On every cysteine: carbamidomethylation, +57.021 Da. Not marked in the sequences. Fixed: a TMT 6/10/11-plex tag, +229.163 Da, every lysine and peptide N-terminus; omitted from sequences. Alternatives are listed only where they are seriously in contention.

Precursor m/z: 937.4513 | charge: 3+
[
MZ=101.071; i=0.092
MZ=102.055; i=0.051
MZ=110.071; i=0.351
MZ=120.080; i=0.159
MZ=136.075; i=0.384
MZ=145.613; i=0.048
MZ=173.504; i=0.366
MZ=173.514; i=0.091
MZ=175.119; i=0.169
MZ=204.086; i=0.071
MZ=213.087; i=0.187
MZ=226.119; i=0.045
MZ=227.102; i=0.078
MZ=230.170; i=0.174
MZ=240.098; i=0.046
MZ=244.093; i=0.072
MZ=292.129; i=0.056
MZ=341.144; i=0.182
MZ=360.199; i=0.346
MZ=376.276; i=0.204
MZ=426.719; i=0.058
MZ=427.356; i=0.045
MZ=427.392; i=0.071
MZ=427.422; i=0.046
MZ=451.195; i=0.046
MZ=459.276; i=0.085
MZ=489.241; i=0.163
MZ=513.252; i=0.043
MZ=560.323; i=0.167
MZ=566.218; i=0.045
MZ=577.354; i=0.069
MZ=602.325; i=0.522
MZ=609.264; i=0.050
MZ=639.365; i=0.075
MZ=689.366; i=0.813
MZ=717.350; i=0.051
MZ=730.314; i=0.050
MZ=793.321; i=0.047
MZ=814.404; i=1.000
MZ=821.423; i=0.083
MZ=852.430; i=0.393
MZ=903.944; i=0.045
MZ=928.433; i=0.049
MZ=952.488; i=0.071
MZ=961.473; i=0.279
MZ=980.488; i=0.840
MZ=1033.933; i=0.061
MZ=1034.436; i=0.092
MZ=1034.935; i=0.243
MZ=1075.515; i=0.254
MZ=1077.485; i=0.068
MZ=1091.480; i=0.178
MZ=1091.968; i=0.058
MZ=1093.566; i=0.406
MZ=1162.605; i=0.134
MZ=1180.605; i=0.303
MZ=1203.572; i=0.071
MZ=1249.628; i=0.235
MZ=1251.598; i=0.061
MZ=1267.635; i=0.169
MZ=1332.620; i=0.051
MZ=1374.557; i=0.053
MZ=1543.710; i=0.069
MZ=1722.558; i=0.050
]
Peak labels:
y1 +R: 175.12
y3 +GQ: 360.20
y4 +E: 489.24
y5 +L: 602.33
y6 +D: 717.35
y7 +P: 814.40
y8 +F: 961.47
y9 +N: 1075.52
y10 +Q: 1203.57
y13 +PDQ: 1543.71
b2 +TQ: 459.28
b3 +T: 560.32
b4 +E: 689.37
b5 +Y: 852.43
b6 +Q: 980.49
b7 +L: 1093.57
b8 +S: 1180.61
b9 +S: 1267.64
b9-H2O: 1249.63
a6: 952.49
internal-PD: 213.09
internal-DQ: 244.09
internal-YQ: 292.13
internal-PDQ: 341.14
internal-PDQQNF: 730.31
imm Q: 101.07
imm E: 102.06
imm F: 120.08
imm Y: 136.08
intact tag: 230.17
Hits:
1) TQTEYQLSSPDQQNFPDLEGQR - high, 99%
Modifications: only the fixed ones
Intensity explained: 71%
Bond coverage: 17 of 21
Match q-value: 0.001
Protein match: Neuron-specific vesicular protein calcyon (CALY, Q9NYX4)
Taxon: Homo sapiens
Order not shown by the fragments: T1-Q2, P10-Q12, G20-Q21

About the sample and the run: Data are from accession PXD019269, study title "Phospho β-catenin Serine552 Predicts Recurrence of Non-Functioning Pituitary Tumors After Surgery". Sample source (organism): Homo sapiens. Conditions of this sample: material: pituitary tumour tissue; clinical group: non-functioning pituitary tumour; extract: TiO2 phosphopeptide enrichment; tmt channels: non-invasive/non-recurrent (126), invasive (127, 129), recurrent (130); fraction: bRPLC fraction 8. Protease: trypsin. Spectra were acquired by HCD fragmentation; the instrument was LTQ Orbitrap.